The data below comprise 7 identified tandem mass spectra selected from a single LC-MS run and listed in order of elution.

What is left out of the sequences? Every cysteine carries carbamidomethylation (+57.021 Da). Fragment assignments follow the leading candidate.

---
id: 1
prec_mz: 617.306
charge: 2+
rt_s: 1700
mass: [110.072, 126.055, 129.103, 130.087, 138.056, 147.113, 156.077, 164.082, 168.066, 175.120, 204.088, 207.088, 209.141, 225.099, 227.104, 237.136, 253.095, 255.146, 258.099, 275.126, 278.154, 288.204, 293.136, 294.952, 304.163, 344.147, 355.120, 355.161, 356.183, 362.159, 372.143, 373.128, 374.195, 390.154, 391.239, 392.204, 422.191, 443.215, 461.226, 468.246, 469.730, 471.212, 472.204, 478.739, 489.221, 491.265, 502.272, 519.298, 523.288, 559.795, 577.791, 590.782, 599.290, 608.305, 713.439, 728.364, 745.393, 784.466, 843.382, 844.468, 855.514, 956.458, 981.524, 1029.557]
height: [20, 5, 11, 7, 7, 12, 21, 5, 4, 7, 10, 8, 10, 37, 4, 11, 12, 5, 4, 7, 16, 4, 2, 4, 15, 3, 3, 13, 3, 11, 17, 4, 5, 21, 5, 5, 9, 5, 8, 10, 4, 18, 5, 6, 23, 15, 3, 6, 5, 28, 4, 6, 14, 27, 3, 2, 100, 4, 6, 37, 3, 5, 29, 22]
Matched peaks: 110.072: Imm-H; 129.103: y1-H2O; 130.087: y1-NH3; 147.113: y1; 209.141: int(HV-CO); 225.099: a2; 227.104: int(PE); 237.136: int(HV); 253.095: b2; 275.126: int(HH); 278.154: y2; 355.161: int(PEQ); 362.159: a3; 372.143: b3-H2O; 373.128: b3-NH3; 374.195: int(HHV); 390.154: b3; 391.239: y3; 422.191: b7(2+); 461.226: a4; 468.246: int(PEQL); 469.730: b8-H2O(2+); 471.212: b4-H2O; 478.739: b8(2+); 489.221: b4; 491.265: y8(2+); 502.272: y4-NH3; 519.298: y4; 559.795: y9(2+); 599.290: int(PEQLM); 608.305: prec-H2O(2+); 728.364: y6-NH3; 745.393: y6; 843.382: b7; 844.468: y7; 956.458: b8; 981.524: y8
Putative peptide: N(+0.98)HHVPEQLMK
Probability: 99%
Explained intensity: 77%
From protein: Cadherin-19 (CDH19, Q9H159)
Position in protein: 338-347
Precursor neutral mass: 1232.597 Da

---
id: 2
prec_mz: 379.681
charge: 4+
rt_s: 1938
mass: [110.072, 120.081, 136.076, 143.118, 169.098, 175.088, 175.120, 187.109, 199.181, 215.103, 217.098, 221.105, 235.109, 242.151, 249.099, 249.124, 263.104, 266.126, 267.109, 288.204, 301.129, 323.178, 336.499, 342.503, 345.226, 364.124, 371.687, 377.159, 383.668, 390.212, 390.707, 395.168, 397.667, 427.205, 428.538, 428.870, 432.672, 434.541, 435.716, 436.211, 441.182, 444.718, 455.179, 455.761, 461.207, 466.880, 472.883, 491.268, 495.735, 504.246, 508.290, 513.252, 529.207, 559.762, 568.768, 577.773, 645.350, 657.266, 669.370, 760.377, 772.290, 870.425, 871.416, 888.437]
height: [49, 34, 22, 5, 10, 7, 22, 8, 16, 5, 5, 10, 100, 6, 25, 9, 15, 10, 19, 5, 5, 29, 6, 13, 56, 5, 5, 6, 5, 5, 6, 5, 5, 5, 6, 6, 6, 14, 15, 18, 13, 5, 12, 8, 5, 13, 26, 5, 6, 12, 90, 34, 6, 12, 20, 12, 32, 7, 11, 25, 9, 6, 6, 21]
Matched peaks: 110.072: Imm-H; 120.081: Imm-F; 136.076: Imm-Y; 175.120: y1; 187.109: a2; 215.103: b2; 235.109: int(DF-CO); 249.099: int(EH-H2O); 263.104: int(DF); 266.126: int(HQ); 267.109: int(EH); 288.204: y2; 301.129: int(HY); 323.178: y5(2+); 342.503: y8(3+); 345.226: y3; 377.159: int(EHQ-H2O); 395.168: int(EHQ); 434.541: y10(3+); 436.211: y7-NH3(2+); 444.718: y7(2+); 472.883: y11(3+); 491.268: y4-NH3; 508.290: y4; 513.252: y8(2+); 529.207: int(DFEH); 568.768: y9-H2O(2+); 577.773: y9(2+); 645.350: y5; 760.377: y6; 871.416: y7-NH3; 888.437: y7
Putative peptide: VDFEHQN(+0.98)HYGIR
Probability: 95%
Explained intensity: 74%
From protein: Cadherin-19 (CDH19, Q9H159)
Position in protein: 322-333
Precursor neutral mass: 1514.695 Da

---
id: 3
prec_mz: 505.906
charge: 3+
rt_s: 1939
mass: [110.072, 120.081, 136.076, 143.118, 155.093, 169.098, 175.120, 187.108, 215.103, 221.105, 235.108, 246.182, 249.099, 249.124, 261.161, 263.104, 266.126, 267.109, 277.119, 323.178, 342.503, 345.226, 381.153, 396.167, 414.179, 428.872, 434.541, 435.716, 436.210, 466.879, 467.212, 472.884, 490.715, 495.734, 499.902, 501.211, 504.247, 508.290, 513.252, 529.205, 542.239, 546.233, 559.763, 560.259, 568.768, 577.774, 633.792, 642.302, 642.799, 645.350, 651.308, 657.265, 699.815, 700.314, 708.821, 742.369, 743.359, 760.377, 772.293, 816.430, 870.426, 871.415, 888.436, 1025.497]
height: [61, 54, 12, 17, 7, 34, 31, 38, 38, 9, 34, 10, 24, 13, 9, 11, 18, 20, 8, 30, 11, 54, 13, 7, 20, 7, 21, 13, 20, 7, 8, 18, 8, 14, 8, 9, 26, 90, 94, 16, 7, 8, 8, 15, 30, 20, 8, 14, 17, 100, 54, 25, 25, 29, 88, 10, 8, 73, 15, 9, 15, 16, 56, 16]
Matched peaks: 110.072: Imm-H; 120.081: Imm-F; 136.076: Imm-Y; 175.120: y1; 187.108: a2; 215.103: b2; 235.108: int(DF-CO); 249.099: int(EH-H2O); 249.124: int(FE-CO); 263.104: int(DF); 266.126: int(HQ); 267.109: int(EH); 277.119: int(FE); 323.178: y5(2+); 345.226: y3; 381.153: int(HQN(+0.98)); 396.167: int(FEH-H2O); 414.179: int(FEH); 434.541: y10(3+); 436.210: y7-NH3(2+); 472.884: y11(3+); 499.902: prec-H2O(3+); 508.290: y4; 513.252: y8(2+); 529.205: int(DFEH); 542.239: int(FEHQ); 568.768: y9-H2O(2+); 577.774: y9(2+); 642.302: y10-H2O(2+); 642.799: y10-NH3(2+); 645.350: y5; 651.308: y10(2+); 699.815: y11-H2O(2+); 700.314: y11-NH3(2+); 708.821: y11(2+); 760.377: y6; 871.415: y7-NH3; 888.436: y7; 1025.497: y8
Putative peptide: VDFEHQN(+0.98)HYGIR
Probability: 98%
Explained intensity: 81%
From protein: Cadherin-19 (CDH19, Q9H159)
Position in protein: 322-333
Precursor neutral mass: 1514.696 Da

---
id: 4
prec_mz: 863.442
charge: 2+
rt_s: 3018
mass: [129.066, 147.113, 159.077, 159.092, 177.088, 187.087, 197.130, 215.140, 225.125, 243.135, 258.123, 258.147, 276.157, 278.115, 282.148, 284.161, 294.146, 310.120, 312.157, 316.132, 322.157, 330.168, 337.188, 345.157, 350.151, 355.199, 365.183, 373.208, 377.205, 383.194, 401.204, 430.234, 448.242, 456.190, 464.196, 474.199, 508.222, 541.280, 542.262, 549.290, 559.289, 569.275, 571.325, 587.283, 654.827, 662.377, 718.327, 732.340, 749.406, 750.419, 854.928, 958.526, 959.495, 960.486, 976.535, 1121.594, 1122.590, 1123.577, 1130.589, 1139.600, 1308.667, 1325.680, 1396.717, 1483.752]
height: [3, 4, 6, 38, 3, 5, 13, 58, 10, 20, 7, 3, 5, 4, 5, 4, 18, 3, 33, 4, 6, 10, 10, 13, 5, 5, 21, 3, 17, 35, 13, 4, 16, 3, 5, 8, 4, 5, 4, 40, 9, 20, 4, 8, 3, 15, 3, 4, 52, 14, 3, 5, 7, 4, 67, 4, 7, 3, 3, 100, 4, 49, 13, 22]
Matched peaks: 147.113: y1; 159.077: int(SA); 159.092: Imm-W; 215.140: a2; 225.125: b2-H2O; 243.135: b2; 258.123: int(AW); 258.147: y2-H2O; 276.157: y2; 278.115: int(YN); 312.157: b3-H2O; 322.157: int(WY-CO); 330.168: b3; 345.157: int(SAW); 350.151: int(WY); 373.208: a4; 377.205: y3; 383.194: b4-H2O; 401.204: b4; 430.234: y4-H2O; 448.242: y4; 464.196: int(WYN); 508.222: int(SAWY); 549.290: y5; 559.289: a5; 569.275: b5-H2O; 587.283: b5; 654.827: y11-NH3(2+); 662.377: y6; 732.340: b6-H2O; 749.406: y7; 854.928: prec-NH3(2+); 958.526: y9-H2O; 976.535: y9; 1121.594: y10-H2O; 1139.600: y10; 1325.680: y11; 1396.717: y12; 1483.752: y13
Putative peptide: EISAWYNLSITATEK
Probability: 99%
Explained intensity: 82%
From protein: Cadherin-19 (CDH19, Q9H159)
Position in protein: 431-445
Precursor neutral mass: 1724.869 Da

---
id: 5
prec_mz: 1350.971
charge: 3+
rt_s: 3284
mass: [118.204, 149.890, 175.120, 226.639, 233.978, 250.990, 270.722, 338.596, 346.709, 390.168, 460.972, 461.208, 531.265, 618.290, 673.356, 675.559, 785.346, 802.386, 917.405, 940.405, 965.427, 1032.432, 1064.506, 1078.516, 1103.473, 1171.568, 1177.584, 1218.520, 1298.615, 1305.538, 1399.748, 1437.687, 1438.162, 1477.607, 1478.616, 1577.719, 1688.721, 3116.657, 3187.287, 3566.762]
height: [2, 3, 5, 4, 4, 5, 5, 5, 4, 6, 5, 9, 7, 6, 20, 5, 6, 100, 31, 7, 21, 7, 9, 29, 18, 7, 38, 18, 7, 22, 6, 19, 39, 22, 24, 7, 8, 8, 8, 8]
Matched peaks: 175.120: y1; 390.168: int(EPY); 461.208: int(PYEA); 531.265: y5; 618.290: y6; 673.356: int(PYEAIV); 785.346: y8-NH3; 802.386: y8; 917.405: y9; 965.427: b8; 1032.432: y10; 1078.516: b9; 1103.473: y11; 1177.584: b10; 1218.520: y12; 1305.538: y13; 1477.607: y15; 1478.616: y15 iso1
Putative peptide: FLDEPYEAIVPEM(+15.99)SPEGTLVIQVTASDADDPSSGNNAR
Probability: 90%
Explained intensity: 69%
From protein: Cadherin-19 (CDH19, Q9H159)
Position in protein: 148-185
Precursor neutral mass: 4049.891 Da

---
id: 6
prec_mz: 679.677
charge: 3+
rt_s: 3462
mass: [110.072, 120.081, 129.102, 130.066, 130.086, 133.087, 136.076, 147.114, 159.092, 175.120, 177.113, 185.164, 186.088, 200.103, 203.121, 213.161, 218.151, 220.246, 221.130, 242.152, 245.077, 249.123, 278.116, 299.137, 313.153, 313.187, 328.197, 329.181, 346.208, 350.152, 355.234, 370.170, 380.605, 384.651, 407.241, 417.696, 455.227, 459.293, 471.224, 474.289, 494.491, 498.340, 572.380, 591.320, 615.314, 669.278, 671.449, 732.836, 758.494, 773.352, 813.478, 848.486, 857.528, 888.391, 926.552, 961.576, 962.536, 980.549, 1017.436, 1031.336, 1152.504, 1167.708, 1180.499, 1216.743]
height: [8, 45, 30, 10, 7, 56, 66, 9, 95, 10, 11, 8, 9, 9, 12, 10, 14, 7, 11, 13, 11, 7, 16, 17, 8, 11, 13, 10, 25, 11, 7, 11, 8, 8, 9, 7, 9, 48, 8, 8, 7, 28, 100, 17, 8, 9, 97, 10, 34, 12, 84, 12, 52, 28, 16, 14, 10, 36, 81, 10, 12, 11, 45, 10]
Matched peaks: 129.102: y1-H2O; 130.086: y1-NH3; 136.076: Imm-Y; 147.114: y1; 159.092: Imm-W; 185.164: int(VI-CO); 200.103: int(QA); 213.161: int(VI); 218.151: y2; 242.152: int(LQ); 245.077: int(DE); 313.187: int(IQA); 328.197: y3-H2O; 329.181: y3-NH3; 346.208: y3; 350.152: int(YW); 355.234: int(IIQ); 459.293: y4; 572.380: y5; 671.449: y6; 857.528: y7; 888.391: b7; 1017.436: b8; 1152.504: a9; 1180.499: b9
Putative peptide: MDRELQDEYWVIIQAK
Probability: 99%
Explained intensity: 57%
From protein: Cadherin-19 (CDH19, Q9H159)
Position in protein: 212-227
Precursor neutral mass: 2036.009 Da

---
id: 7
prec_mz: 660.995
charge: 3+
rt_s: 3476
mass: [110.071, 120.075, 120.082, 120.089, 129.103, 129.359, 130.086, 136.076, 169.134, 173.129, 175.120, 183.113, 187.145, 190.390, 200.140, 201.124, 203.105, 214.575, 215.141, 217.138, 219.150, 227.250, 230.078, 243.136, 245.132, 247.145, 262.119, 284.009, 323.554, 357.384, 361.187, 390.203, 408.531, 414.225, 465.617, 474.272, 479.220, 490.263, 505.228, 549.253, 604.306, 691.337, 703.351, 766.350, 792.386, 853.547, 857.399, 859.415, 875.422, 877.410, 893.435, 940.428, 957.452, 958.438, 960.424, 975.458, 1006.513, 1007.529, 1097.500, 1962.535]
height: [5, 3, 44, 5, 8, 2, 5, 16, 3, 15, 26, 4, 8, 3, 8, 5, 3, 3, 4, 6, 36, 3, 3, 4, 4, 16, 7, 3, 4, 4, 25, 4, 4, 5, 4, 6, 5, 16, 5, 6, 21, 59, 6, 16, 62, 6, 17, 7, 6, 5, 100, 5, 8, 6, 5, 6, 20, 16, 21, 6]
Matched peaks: 120.082: Imm-F; 173.129: int(SL-CO); 175.120: y1; 183.113: int(SL-H2O); 187.145: int(TI-CO); 201.124: int(SL); 203.105: int(TT); 215.141: int(TI); 219.150: a2; 230.078: int(ND); 247.145: b2; 262.119: int(FN); 361.187: b3; 474.272: b4; 490.263: y4; 604.306: y5; 691.337: y6; 792.386: y7; 875.422: y8-H2O; 893.435: y8; 957.452: b9-H2O; 958.438: b9-NH3; 975.458: b9; 1006.513: y9
Putative peptide: VFNINDNGTITTSNSLDR
Probability: 99%
Explained intensity: 68%
From protein: Cadherin-19 (CDH19, Q9H159)
Position in protein: 413-430
Precursor neutral mass: 1979.963 Da

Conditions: This sample is of Homo sapiens origin. Cleavage enzyme: trypsin. Fragment ions were generated by HCD.